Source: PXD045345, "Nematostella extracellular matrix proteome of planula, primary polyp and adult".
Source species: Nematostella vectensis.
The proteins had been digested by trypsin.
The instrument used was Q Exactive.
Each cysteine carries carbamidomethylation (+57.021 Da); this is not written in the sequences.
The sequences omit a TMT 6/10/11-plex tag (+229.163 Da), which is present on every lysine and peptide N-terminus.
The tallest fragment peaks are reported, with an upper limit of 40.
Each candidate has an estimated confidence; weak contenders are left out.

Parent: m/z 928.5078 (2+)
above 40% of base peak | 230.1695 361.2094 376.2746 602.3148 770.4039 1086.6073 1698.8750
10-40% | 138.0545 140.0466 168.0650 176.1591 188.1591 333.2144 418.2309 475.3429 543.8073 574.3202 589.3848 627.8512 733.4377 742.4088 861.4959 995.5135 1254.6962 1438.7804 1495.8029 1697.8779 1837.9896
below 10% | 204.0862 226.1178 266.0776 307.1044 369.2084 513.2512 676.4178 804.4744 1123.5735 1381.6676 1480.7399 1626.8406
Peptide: MGPSPAPQGAGSNVK
Estimated probability: 99%
Mods: only the fixed ones
Calculated mass: 1855.0028 Da
Error: -0.9 ppm
Backbone bonds with an ion: 11 of 14
Protein: Ras-related protein Rab-1A (NEMVEDRAFT_v1g167582, A7S806)
Order taken from the database: P3-S4, P5-A6, P7-Q8
Peak identities: internal-PQ at 226.1178, cleaved tag at 230.1695, a1 at 333.2144, b1 at 361.2094, y1 at 376.2746, b2 at 418.2309, y2 at 475.3429, y9^2+ at 543.8073, a4 at 574.3202, y3 at 589.3848, b4 at 602.3148, y11^2+ at 627.8512, y4 at 676.4178, y5 at 733.4377, a6 at 742.4088, b6 at 770.4039, y6 at 804.4744, y7 at 861.4959, b8 at 995.5135, y9 at 1086.6073, b10 at 1123.5735, y11 at 1254.6962, b13 at 1381.6676, y13 at 1438.7804, b14 at 1480.7399, y14 at 1495.8029